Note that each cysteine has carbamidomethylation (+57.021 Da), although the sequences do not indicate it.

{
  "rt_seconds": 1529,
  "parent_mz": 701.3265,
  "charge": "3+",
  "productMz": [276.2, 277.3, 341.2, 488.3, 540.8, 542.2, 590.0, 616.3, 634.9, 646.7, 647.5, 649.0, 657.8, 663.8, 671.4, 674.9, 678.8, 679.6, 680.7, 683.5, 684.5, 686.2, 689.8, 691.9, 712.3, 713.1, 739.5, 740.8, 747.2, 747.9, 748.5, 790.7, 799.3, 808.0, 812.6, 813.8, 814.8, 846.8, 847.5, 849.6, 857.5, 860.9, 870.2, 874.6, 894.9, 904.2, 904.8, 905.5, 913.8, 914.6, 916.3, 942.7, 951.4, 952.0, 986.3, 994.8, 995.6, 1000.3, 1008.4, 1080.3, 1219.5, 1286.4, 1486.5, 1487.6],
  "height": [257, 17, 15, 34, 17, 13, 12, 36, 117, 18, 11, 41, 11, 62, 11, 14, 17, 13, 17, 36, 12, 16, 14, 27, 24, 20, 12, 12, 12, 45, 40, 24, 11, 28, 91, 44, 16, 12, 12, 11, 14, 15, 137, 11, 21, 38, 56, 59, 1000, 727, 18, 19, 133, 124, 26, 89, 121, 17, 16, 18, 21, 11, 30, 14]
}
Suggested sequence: ISYDEAMNRFGSDKPDTR (99%)
Share of listed intensity explained: 54%; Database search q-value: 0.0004; Taxon: Trichococcus patagoniensis; Measured neutral mass: 2100.958 Da; Order taken from the database: M7-D13, P15-D16, T17-R18
Assigned peaks:
913.8,b16^2
276.2,y2
870.2,y15^2
951.4,y16^2
634.9,y16^3
812.6,y14^2
994.8,y17^2
663.8,y17^3
904.8,b16-H2O^2
747.9,y13^2
616.3,y5
488.3,y4
1486.5,b13
808.0,b14^2
712.3,y12^2
1487.6,b13 isotope

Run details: The sample material stems from Trichococcus patagoniensis. Conditions of this sample: strain: DSM 18806T; material: cells; treatment: growth at 30 °C; extract: French press lysate, in-gel tryptic digest; fraction: gel slice a. The proteins had been digested by trypsin. The instrument was LTQ Orbitrap, and the fragmentation method was CID. Low-resolution MS/MS; allow 0.5 m/z on fragment masses.